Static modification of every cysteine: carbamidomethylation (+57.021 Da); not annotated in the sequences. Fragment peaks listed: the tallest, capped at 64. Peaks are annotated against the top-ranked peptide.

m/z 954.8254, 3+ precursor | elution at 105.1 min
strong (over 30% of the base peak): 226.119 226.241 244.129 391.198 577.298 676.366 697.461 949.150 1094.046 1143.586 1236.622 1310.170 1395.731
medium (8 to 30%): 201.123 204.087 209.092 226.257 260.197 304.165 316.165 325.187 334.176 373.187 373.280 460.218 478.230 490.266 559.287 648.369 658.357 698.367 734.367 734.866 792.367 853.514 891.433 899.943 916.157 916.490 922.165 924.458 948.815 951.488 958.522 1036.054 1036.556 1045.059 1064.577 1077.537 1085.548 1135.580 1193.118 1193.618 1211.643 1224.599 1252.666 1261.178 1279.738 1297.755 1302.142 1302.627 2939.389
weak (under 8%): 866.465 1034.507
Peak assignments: 1094.046 y19²⁺, 676.366 b6, 226.119 b2-H2O, 697.461 y6, 244.129 b2, 1310.170 y23²⁺, 391.198 b3, 1143.586 y20²⁺, 1236.622 y22²⁺, 1395.731 y12, 577.298 b5, 949.150 p-NH3³⁺, 260.197 y2, 658.357 b6-H2O, 951.488 y8, 373.187 b3-H2O, 734.866 b13²⁺ iso1, 559.287 b5-H2O, 922.165 p-H3PO4³⁺, 1193.618 y21²⁺ iso1, 1045.059 y19-H3PO4²⁺, 478.230 b4, 948.815 p-H2O³⁺, 734.367 b13²⁺, 373.280 y3, 1085.548 b10-NH3, 899.943 b16²⁺, 648.369 a6, 1211.643 y10, 924.458 y16²⁺, 698.367 y12²⁺, 1302.142 b23²⁺, 1064.577 y9, 325.187 PNL internal, 1193.118 y21²⁺, 1297.755 y12-H3PO4, 891.433 b16-NH3²⁺, 460.218 b4-H2O, 853.514 y8-H3PO4, 1261.178 y23-H3PO4²⁺, 334.176 FSV internal, 201.123 IS internal, 316.165 FSV-H2O internal, 1034.507 b19-H3PO4²⁺
Match: DKFSVVPLESHNNPSFISS(ph)PNLIIK, 80% / DKFSVVPLESHNNPSFIS(ph)SPNLIIK, 20%
Positional isomers that this scan does not fully resolve.
Protein match: Cyclin-dependent kinase-like protein (At1g12330, Q9LNB2) | Organism: Arabidopsis thaliana | Neutral mass: 2861.454 Da

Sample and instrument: Sampled organism(s): Arabidopsis thaliana. Cleavage enzyme: trypsin. The fragmentation method was HCD, and the measurements were made on Q Exactive.